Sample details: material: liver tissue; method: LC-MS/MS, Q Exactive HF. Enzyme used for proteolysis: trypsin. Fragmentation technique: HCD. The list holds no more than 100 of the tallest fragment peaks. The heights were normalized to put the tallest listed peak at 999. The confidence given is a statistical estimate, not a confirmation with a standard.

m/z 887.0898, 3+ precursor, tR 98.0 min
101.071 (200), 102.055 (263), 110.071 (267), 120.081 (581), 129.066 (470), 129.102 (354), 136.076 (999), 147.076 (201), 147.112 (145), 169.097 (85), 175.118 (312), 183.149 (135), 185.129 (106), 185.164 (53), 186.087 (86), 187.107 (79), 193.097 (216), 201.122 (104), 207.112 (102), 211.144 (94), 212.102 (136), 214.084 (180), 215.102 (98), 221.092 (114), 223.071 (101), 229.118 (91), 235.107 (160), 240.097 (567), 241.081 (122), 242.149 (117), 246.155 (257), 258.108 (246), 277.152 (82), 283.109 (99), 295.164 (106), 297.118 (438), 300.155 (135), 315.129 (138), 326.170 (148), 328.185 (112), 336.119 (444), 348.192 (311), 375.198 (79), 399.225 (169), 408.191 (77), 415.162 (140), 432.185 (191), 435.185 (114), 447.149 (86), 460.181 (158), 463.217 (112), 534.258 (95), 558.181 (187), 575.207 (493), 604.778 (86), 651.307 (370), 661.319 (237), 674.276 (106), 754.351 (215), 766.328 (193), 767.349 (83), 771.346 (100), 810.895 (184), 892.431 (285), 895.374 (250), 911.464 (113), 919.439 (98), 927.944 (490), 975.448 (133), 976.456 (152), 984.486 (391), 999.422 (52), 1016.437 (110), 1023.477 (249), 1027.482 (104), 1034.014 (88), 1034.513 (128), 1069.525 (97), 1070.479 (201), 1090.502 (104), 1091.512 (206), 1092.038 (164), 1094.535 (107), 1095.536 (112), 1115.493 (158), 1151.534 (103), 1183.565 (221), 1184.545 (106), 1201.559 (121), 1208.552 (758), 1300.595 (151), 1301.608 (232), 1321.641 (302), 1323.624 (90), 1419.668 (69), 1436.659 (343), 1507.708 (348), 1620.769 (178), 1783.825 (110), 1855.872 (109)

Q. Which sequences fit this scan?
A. {"EQGYDVIAYLAN[+0.9840]IGQKEDFEEAR": "99%"}

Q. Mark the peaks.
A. 101.07 immonium Q; 102.06 a1; 120.08 immonium F; 136.08 immonium Y; 175.12 y1; 185.13 int(IA); 186.09 int(QG); 187.11 int(DV-CO); 193.10 int(GY-CO); 201.12 int(N[+0.9840]I-CO); 207.11 int(AY-CO); 215.10 int(DV); 221.09 int(GY); 229.12 int(N[+0.9840]I); 235.11 int(AY); 240.10 b2-H2O; 241.08 b2-NH3; 246.16 y2; 258.11 b2; 277.15 int(YL); 297.12 b3-H2O; 300.16 int(LAN[+0.9840]); 315.13 b3; 328.19 int(DVI); 336.12 int(GYD); 348.19 int(IAY); 375.20 y3; 399.23 int(DVIA); 435.19 int(GYDV); 460.18 b4-H2O; 463.22 int(YLAN[+0.9840]); 575.21 b5-H2O; 604.78 y10^2; 651.31 y5; 661.32 y11^2; 674.28 b6-H2O; 754.35 y13^2; 766.33 y6; 810.90 y14^2; 892.43 y15^2; 895.37 y7; 919.44 y16-NH3^2; 927.94 y16^2; 984.49 y17^2; 1023.48 y8; 1034.01 y18^2; 1034.51 y18^2 isotope; 1151.53 y9; 1208.55 y10; 1321.64 y11; 1436.66 y12; 1507.71 y13; 1620.77 y14; 1783.83 y15

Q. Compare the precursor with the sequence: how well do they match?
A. Using the theoretical m/z of 887.0889, one obtains an error of +1.0 ppm.

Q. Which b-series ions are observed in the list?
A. b2 and b3.